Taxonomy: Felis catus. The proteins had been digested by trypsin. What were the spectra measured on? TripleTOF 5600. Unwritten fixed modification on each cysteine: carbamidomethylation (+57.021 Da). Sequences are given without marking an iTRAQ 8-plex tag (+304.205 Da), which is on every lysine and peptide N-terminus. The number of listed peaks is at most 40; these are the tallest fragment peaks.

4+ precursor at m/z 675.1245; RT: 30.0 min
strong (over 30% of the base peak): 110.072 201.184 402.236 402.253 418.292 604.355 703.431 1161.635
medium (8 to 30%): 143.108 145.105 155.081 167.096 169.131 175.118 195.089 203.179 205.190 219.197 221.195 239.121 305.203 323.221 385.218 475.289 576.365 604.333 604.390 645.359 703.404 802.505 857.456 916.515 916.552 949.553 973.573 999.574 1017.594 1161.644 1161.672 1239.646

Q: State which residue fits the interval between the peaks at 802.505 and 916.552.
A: A gap of 114.047 fits asparagine (N), residue mass 114.043.

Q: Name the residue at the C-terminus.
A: R, that is, arginine.

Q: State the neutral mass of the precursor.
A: 2696.469 Da [(m/z − 1.00728) × 4].

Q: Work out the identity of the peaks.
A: 175.118 = y1, 402.253 = y3, 475.289 = y5²⁺, 1161.644 = y7, 418.292 = b1, 604.355 = b3, 703.431 = b4, 802.505 = b5, 916.552 = b6, 1017.594 = b7, 385.218 = y3-NH3, 999.574 = b7-H2O, 576.365 = a3, 155.081 = int GP, 195.089 = int HG, 110.072 = immonium H

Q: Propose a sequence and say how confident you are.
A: LGEVVNTHGPVEPDKDNIR
Est. probability: 99%
Close rivals: n/a

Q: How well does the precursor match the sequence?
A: The calculated m/z comes out at 675.1250, for an error of -0.7 ppm.